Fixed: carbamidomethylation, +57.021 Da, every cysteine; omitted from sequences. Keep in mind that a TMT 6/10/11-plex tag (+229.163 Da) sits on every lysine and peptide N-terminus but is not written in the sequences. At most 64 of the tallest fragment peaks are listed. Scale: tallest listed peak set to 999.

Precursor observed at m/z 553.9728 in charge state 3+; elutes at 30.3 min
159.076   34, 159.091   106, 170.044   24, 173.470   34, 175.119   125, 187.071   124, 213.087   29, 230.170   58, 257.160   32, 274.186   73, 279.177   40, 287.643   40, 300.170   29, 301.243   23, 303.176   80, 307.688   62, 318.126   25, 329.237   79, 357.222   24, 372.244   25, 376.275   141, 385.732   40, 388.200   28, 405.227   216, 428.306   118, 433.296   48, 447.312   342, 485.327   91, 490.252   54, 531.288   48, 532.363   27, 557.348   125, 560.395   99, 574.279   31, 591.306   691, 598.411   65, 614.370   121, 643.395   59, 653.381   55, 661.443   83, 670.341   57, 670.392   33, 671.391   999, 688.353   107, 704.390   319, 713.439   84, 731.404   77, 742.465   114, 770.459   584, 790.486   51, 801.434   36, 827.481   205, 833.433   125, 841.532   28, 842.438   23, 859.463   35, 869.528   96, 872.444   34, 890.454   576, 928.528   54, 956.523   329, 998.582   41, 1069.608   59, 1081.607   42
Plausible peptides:
  VVEGGVGEIWMVR (99%)
Modifications: only the fixed ones
Elemental formula: C72[13C]4H123N18[15N]O20S
Precursor error: -3.1 ppm
Explained intensity: 73%
Bonds covered: 12 of 12
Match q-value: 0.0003
Neutral mass: 1658.897 Da
Residues whose order the peaks leave open: none
Peak annotations: {"b5": 671.391, "y4": 591.306, "b6": 770.459, "y7": 890.454, "b8": 956.523, "y5": 704.390, "y3": 405.227, "b7": 827.481, "y1": 175.119, "y6": 833.433, "b3": 557.348, "int(EG)": 187.071, "b4": 614.370, "b2": 428.306, "a6": 742.465, "W immonium": 159.091, "b1": 329.237, "y2": 274.186, "b9": 1069.608, "a5": 643.395, "cleaved tag": 230.170, "b5-H2O": 653.381, "a8": 928.528, "y4-NH3++": 287.643, "int(EG-CO)": 159.076, "y7-H2O": 872.444, "y2-NH3": 257.160, "y4-NH3": 574.279, "int(IW)": 300.170, "y3-NH3": 388.200, "int(WM)": 318.126, "a1": 301.243}

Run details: Sampled organism(s): Thermochaetoides thermophila. Recorded for this sample: strain: CGMCC 3.17990; material: mycelium; medium: CCM medium; time: 3 days growth; temperature: 30, 50 and 55 °C mixed in one TMT set; fraction: 6. Peptides were produced with trypsin as the protease. Precursors were fragmented using HCD; instrument: Q Exactive Plus.